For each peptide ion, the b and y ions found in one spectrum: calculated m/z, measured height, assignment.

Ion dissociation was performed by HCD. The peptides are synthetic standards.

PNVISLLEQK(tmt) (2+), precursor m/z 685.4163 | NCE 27
212.103; 539 "b2"
311.171; 999 "b3"
376.276; 320 "y1"
424.255; 360 "b4"
504.334; 390 "y2"
511.287; 140 "b5"
624.372; 140 "b6"
633.377; 579 "y3"
737.456; 90 "b7"
746.461; 450 "y4"
859.545; 150 "y5"
866.498; 30 "b8"
946.577; 340 "y6"
1059.661; 90 "y7"
1158.729; 10 "y8"

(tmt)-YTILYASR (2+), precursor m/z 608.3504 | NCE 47
175.119; 999 "y1"
262.151; 170 "y2"
333.188; 180 "y3"
393.234; 420 "b1"
494.281; 799 "b2"
496.251; 90 "y4"
607.365; 579 "b3"
609.336; 90 "y5"
720.449; 290 "b4"
722.420; 50 "y6"
823.467; 40 "y7"
883.513; 30 "b5"

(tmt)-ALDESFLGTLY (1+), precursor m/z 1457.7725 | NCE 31
301.207; 180 "b1"
414.291; 160 "b2"
529.318; 689 "b3"
658.361; 430 "b4"
745.393; 679 "b5"
892.461; 999 "b6"
1005.545; 839 "b7"
1062.567; 579 "b8"
1163.615; 470 "b9"
1276.699; 220 "b10"

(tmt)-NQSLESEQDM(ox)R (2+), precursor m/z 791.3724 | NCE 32
175.119; 222 "y1"
322.154; 999 "y2"
344.213; 222 "b1"
472.272; 222 "b2"
559.304; 222 "b3"
672.388; 222 "b4"
801.430; 444 "b5"
888.462; 111 "b6"
1017.505; 222 "b7"
1260.591; 888 "b9"

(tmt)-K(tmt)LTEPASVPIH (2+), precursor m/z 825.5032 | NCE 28
156.077; 759 "y1"
269.161; 40 "y2"
366.214; 999 "y3"
465.282; 60 "y4"
549.850; 50 "b6++"
552.314; 20 "y5"
587.428; 60 "b1"
593.366; 250 "b7++"
642.900; 519 "b8++"
691.426; 110 "b9++"
700.512; 30 "b2"
720.404; 80 "y7"
747.968; 330 "b10++"
801.560; 50 "b3"
930.602; 240 "b4"
1063.578; 10 "y10"
1098.692; 60 "b6"
1185.724; 220 "b7"
1284.793; 549 "b8"
1494.930; 100 "b10"

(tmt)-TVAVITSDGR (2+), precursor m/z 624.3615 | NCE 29
175.119; 60 "y1"
232.140; 999 "y2"
331.218; 120 "b1"
347.167; 10 "y3"
430.286; 120 "b2"
501.323; 110 "b3"
535.247; 20 "y5"
600.392; 250 "b4"
648.331; 70 "y6"
713.476; 190 "b5"
747.400; 50 "y7"
814.524; 70 "b6"
818.437; 140 "y8"
901.556; 10 "b7"
917.505; 110 "y9"
1016.583; 759 "b8"
1073.604; 40 "b9"

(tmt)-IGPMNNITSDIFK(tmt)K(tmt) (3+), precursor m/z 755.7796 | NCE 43
343.254; 929 "b1"
367.270; 50 "y2++"
376.276; 869 "y1"
400.276; 999 "b2"
440.805; 160 "y3++"
497.347; 649 "y4++"
554.860; 50 "y5++"
598.376; 90 "y6++"
628.369; 440 "b4"
648.900; 120 "y7++"
705.442; 80 "y8++"
733.534; 290 "y2"
742.412; 549 "b5"
762.464; 50 "y9++"
819.485; 50 "y10++"
856.455; 549 "b6"
880.602; 260 "y3"
945.532; 40 "b13++"
962.042; 50 "y13++"
969.539; 100 "b7"
993.686; 140 "y4"
1070.587; 40 "b8"
1108.713; 80 "y5"
1195.745; 120 "y6"
1272.646; 110 "b10"
1296.793; 190 "y7"

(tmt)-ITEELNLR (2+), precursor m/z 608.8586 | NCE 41
175.119; 859 "y1"
288.203; 180 "y2"
343.254; 340 "b1"
402.246; 90 "y3"
444.302; 200 "b2"
515.330; 310 "y4"
573.345; 490 "b3"
644.373; 240 "y5"
702.387; 999 "b4"
773.415; 80 "y6"
815.471; 310 "b5"
874.463; 300 "y7"
929.514; 270 "b6"

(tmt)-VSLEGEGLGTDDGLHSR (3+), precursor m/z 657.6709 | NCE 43
175.119; 340 "y1"
200.109; 120 "y3++"
262.151; 300 "y2"
285.161; 50 "y5++"
329.239; 430 "b1"
342.675; 70 "y6++"
399.210; 360 "y3"
416.271; 709 "b2"
450.712; 50 "y8++"
512.294; 70 "y4"
529.355; 759 "b3"
569.315; 999 "y5"
658.397; 849 "b4"
684.342; 440 "y6"
715.419; 749 "b5"
799.369; 250 "y7"
844.461; 410 "b6"
900.417; 170 "y8"
901.483; 779 "b7"
957.438; 559 "y9"
1014.567; 30 "b8"
1070.522; 40 "y10"
1127.544; 60 "y11"

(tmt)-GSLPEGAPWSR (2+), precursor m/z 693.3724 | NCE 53
175.119; 480 "y1"
262.151; 130 "y2"
287.192; 480 "b1"
374.224; 999 "b2"
448.230; 20 "y3"
487.308; 889 "b3"
545.283; 110 "y4"
584.361; 30 "b4"
616.320; 30 "y5"
673.342; 100 "y6"
713.403; 160 "b5"
770.425; 230 "b6"
802.384; 20 "y7"
841.462; 30 "b7"
899.437; 30 "y8"

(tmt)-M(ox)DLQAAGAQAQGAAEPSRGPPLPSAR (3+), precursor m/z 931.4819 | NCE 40
175.119; 999 "y1"
246.156; 130 "y2"
333.188; 50 "y3"
369.219; 40 "y7++"
377.206; 80 "b1"
430.241; 639 "y4"
475.780; 50 "y9++"
492.233; 270 "b2"
543.325; 60 "y5"
567.823; 769 "y11++"
605.317; 120 "b3"
632.344; 40 "y12++"
640.378; 150 "y6"
667.862; 60 "y13++"
703.381; 80 "y14++"
731.892; 110 "y15++"
733.375; 220 "b4"
737.430; 629 "y7"
794.452; 839 "y8"
795.921; 60 "y16++"
804.412; 170 "b5"
831.440; 120 "y17++"
875.449; 110 "b6"
895.469; 70 "y18++"
930.987; 100 "y19++"
932.471; 320 "b7"
959.498; 280 "y20++"
995.017; 280 "y21++"
1003.508; 120 "b8"
1030.535; 360 "y22++"
1094.565; 210 "y23++"
1131.567; 50 "b9"
1134.638; 230 "y11"
1151.107; 509 "y24++"
1202.604; 30 "b10"
1208.620; 190 "y25++"
1230.629; 40 "b23++"
1263.680; 40 "y12"
1334.718; 30 "y13"
1462.776; 40 "y15"
1755.853; 30 "b16"

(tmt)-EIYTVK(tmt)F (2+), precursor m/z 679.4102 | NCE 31
166.086; 40 "y1"
359.213; 839 "b1"
472.297; 709 "b2"
523.344; 579 "y2"
596.871; 999 "b6++"
622.413; 320 "y3"
635.360; 500 "b3"
723.460; 579 "y4"
736.408; 500 "b4"
835.476; 539 "b5"
886.524; 949 "y5"
999.608; 719 "y6"

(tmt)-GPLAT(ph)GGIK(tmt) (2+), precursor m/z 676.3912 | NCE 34
287.192; 609 "b1"
376.276; 669 "y1"
384.244; 70 "b2"
489.360; 120 "y2"
497.328; 410 "b3"
533.299; 40 "y8++"
546.381; 140 "y3"
568.366; 450 "b4"
603.403; 999 "y4"
976.507; 30 "b8"

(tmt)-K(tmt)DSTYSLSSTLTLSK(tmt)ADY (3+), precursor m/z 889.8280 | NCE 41
182.081; 70 "y1"
294.218; 40 "b1++"
297.108; 20 "y2"
351.731; 609 "b2++"
395.247; 160 "b3++"
445.771; 350 "b4++"
527.303; 539 "b5++"
570.819; 999 "b6++"
587.428; 70 "b1"
627.361; 380 "b7++"
670.877; 340 "b8++"
702.455; 190 "b2"
714.393; 100 "b9++"
725.403; 140 "y4"
764.917; 60 "b10++"
789.487; 40 "b3"
812.435; 330 "y5"
821.459; 20 "b11++"
890.535; 100 "b4"
925.519; 150 "y6"
983.515; 30 "y16++"
1026.567; 210 "y7"
1053.598; 80 "b5"
1139.651; 60 "y8"
1140.630; 110 "b6"
1240.699; 20 "y9"
1253.714; 30 "b7"
1327.731; 40 "y10"
1340.746; 20 "b8"